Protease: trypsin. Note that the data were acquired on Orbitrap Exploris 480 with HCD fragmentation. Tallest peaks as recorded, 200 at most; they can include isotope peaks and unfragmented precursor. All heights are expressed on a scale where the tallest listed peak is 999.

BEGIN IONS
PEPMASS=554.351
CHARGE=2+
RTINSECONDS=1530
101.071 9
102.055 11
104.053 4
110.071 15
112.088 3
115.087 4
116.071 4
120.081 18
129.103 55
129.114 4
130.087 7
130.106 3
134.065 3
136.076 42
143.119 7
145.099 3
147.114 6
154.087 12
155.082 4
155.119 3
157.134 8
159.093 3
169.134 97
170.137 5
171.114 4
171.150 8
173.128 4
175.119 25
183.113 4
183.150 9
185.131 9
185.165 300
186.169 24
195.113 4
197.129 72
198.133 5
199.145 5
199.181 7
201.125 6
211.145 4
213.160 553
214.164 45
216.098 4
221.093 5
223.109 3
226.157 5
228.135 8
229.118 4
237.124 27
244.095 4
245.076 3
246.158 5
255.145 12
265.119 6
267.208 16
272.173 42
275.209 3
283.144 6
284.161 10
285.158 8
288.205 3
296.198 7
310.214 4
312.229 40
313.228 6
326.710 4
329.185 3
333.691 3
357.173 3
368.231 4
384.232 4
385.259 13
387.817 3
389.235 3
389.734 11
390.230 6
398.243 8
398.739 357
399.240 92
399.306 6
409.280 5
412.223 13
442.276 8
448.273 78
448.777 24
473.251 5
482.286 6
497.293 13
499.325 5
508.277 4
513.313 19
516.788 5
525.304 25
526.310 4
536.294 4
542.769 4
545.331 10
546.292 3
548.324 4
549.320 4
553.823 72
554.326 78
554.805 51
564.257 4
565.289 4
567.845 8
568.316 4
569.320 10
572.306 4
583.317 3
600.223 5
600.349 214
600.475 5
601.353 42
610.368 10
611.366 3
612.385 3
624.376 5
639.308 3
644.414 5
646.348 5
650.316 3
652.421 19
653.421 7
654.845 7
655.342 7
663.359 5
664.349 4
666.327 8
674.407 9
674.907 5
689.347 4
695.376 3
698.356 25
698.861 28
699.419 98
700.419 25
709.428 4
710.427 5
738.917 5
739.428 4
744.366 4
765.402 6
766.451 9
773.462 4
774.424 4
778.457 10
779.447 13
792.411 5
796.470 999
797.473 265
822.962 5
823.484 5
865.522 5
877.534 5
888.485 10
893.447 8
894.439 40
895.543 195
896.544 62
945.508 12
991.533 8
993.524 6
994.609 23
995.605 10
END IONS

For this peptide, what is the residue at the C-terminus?
The residue is arginine (R).

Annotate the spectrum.
175.119 y1+ +R, 272.173 y2+ +P, 385.259 y3+ +I, 513.313 y4+ +Q, 600.349 y5+ +S, 699.419 y6+ +V, 796.470 y7+ +P, 398.739 y7++, 895.543 y8+ +V, 448.273 y8++, 994.609 y9+ +V, 213.160 b2+ +IV, 312.229 b3+ +V, 409.280 b4+ +P, 255.145 y2-NH3+, 368.231 y3-NH3+, 583.317 y5-NH3+, 778.457 y7-H2O+, 779.447 y7-NH3+, 389.734 y7-H2O++, 390.230 y7-NH3++, 877.534 y8-H2O+, 185.165 a2+, 169.134 int. VP-CO, 171.150 int. VV-CO, 183.150 int. IP-CO, 197.129 int. VP, 199.145 int. VV, 211.145 int. IP, 216.098 int. SQ, 284.161 int. PVS, 296.198 int. VVP, 329.185 int. SQI, 412.223 int. PVSQ, 525.304 int. PVSQI, 101.071 immonium Q, 112.088 immonium R-NH3, 129.114 immonium R, 170.137 int. VP-CO isotope, 186.169 a2+ isotope, 198.133 int. VP isotope, 214.164 b2+ isotope, 399.240 y7++ isotope, 448.777 y8++ isotope, 526.310 int. PVSQI isotope, 601.353 y5+ isotope, 700.419 y6+ isotope, 797.473 y7+ isotope, 896.544 y8+ isotope, 995.605 y9+ isotope

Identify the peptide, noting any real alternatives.
IVVPVSQIPR
How sure: 99%
Not ruled out: none found

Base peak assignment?
m/z 796.470 is assigned as y7+, that is, the last 7 residues (PVSQIPR), charge 1+.

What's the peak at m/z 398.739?
m/z 398.739 represents y7++, namely the last 7 residues (PVSQIPR), charge 2+.